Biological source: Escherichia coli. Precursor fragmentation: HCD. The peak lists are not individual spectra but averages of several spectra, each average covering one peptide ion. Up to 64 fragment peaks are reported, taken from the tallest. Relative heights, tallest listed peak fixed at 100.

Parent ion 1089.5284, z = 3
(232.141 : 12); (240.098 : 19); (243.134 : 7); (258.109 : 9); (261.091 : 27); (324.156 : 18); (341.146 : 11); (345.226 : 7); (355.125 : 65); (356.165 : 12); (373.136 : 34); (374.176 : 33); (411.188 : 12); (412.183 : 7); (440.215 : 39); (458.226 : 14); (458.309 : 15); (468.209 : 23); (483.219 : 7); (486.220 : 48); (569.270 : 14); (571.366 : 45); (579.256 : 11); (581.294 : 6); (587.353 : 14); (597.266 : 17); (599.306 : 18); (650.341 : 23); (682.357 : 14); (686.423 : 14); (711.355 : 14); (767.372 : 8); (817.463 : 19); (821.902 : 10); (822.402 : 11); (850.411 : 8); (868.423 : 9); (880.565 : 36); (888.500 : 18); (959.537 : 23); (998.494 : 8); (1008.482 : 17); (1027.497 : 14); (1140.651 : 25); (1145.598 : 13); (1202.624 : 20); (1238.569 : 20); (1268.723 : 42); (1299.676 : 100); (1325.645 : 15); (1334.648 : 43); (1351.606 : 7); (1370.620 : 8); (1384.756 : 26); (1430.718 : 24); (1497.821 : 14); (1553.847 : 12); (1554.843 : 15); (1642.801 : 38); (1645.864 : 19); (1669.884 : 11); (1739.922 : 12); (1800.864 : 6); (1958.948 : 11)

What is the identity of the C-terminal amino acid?
R (arginine).

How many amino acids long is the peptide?
A total of 31 residues.

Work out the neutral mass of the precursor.
3265.563 Da; that is (m/z − 1.00728) times 3.

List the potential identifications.
EQDIIPPESWIGTGTPDMPGGEAAMVELLGR - near certain

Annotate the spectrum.
1299.676 (y13), 355.125 (b3-H2O), 486.220 (b4), 1334.648 (y26++), 1642.801 (y16), 373.136 (b3), 1430.718 (y14), 468.209 (b4-H2O), 650.341 (y13++), 959.537 (y9), 1202.624 (y12), 817.463 (y7), 240.098 (b2-H2O), 324.156 (internal-PPE), 888.500 (y8), 599.306 (b5), 597.266 (internal-PPESW), 458.309 (y4), 1325.645 (y26-H2O++), 458.226 (a4), 587.353 (y5), 686.423 (y6), 1145.598 (y11), 411.188 (internal-PPES), 232.141 (y2), 822.402 (y16++ isotope), 1958.948 (y20), 341.146 (internal-PGGE), 821.902 (y16++), 258.109 (b2), 345.226 (y3), 483.219 (internal-PGGEAA), 243.134 (internal-EL), 412.183 (internal-PGGEA), 581.294 (b5-H2O), 1800.864 (y18)

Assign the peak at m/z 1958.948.
m/z 1958.948 represents y20, namely the last 20 residues (GTGTPDMPGGEAAMVELLGR), charge 1+.